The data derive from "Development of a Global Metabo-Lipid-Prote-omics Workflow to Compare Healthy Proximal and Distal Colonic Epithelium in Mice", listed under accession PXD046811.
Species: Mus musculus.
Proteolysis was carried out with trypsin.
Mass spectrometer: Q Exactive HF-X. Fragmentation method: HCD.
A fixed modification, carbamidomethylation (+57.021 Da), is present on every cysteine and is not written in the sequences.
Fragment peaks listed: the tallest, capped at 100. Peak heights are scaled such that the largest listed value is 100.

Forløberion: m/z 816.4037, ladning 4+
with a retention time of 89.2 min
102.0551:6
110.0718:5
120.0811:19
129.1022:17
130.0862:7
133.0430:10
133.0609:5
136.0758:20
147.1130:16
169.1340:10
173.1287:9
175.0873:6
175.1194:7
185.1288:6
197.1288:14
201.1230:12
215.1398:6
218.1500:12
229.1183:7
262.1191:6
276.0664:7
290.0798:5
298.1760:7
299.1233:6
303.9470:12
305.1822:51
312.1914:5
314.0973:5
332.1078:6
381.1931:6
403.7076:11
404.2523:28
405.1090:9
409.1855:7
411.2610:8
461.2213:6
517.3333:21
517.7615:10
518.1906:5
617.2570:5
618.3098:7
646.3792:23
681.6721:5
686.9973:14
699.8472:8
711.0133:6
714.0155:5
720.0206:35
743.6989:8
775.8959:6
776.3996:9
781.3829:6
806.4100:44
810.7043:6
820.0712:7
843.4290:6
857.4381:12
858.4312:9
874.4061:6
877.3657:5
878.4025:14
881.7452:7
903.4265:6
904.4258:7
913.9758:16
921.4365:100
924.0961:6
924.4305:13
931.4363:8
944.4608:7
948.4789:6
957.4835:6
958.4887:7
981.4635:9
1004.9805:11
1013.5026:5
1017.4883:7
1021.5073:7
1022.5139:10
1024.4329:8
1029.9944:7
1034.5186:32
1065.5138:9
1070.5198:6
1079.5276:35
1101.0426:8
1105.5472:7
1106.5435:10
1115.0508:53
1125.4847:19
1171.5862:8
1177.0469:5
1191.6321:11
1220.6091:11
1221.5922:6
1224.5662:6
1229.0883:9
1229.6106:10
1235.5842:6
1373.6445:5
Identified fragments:
147.1130  y1
218.1500  y2
305.1822  y3
404.2523  y4
517.3333  y5
646.3792  y6
806.4100  y7
403.7076  y7(2+)
921.4365  y8
461.2213  y8(2+)
1034.5186  y9
517.7615  y9(2+)
1105.5472  y10
197.1288  b2
298.1760  b3
411.2610  b4
775.8959  b14(2+)
857.4381  b15(2+)
913.9758  b16(2+)
957.4835  b17(2+)
681.6721  b18(3+)
1079.5276  b19(2+)
720.0206  b19(3+)
1115.0508  b20(2+)
743.6989  b20(3+)
1171.5862  b21(2+)
1229.0883  b22(2+)
1373.6445  b24(2+)
129.1022  y1-18
130.0862  y1-17
201.1230  y2-17
903.4265  y8-18
1017.4883  y9-17
948.4789  b17-18(2+)
1013.5026  b18-17(2+)
1070.5198  b19-18(2+)
1106.5435  b20-17(2+)
169.1340  a2
185.1288  int. AL
215.1398  int. TI
229.1183  int. LD
276.0664  int. DC
290.0798  int. CE
312.1914  int. PTI
314.0973  int. SED-18
332.1078  int. SED
405.1090  int. DCE
518.1906  int. LDCE
102.0551  imm(E)
110.0718  imm(H)
133.0430  imm(C(cam))
136.0758  imm(Y)
776.3996  b14(2+) M+1
Proposed sequence: VPTISINKTEGCHLYLSEDALDCEIVSAK - secure, 99%
Modified residues: only the fixed ones
Monoisotopic mass: 3261.5897 Da
Share of listed intensity explained: 67%
From protein: Adenylyl cyclase-associated protein 2 (Cap2, Q9CYT6)
Position in protein: 407-435
Protein's organism: Mus musculus
Neutral mass: 3261.586 Da